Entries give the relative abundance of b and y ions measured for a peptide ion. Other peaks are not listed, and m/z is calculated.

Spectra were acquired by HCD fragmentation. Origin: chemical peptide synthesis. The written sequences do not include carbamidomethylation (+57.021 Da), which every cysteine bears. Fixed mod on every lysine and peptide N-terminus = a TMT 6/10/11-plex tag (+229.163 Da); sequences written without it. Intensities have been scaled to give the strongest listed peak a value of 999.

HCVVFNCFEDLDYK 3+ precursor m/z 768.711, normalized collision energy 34
264.134 110 b2^2
313.668 320 b3^2
363.202 430 b4^2
367.229 150 b1
376.276 509 y1
436.736 180 b5^2
493.758 300 b6^2
527.260 260 b2
539.339 999 y2
573.773 410 b7^2
579.798 50 y7^2
626.328 549 b3
647.307 10 b8^2
654.366 799 y3
711.828 50 b9^2
725.397 769 b4
767.450 300 y4
872.465 250 b5
882.477 340 y5
986.508 220 b6
1011.520 220 y6
1146.539 40 b7
1158.588 70 y7
1318.619 10 y8

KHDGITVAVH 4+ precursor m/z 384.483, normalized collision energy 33
156.077 999 y1
242.167 50 b2^3
255.145 110 y2
280.509 160 b3^3
294.218 70 b1^2
299.517 200 b4^3
326.182 160 y3
362.747 160 b2^2
370.894 10 b6^3
420.261 380 b3^2
425.251 80 y4
448.771 669 b4^2
505.313 110 b5^2
526.298 70 y5
555.837 40 b6^2
587.428 10 b1
605.371 10 b7^2
640.890 10 b8^2

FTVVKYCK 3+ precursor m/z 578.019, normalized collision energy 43
376.276 589 y1
377.239 849 b1
478.286 829 b2
517.344 220 b5^2
528.817 190 y4^2
536.306 609 y2
577.355 699 b3
578.352 999 y5^2
598.876 50 b6^2
627.886 130 y6^2
676.423 440 b4
678.410 230 y7^2
699.370 639 y3
1056.628 100 y4
1155.696 60 y5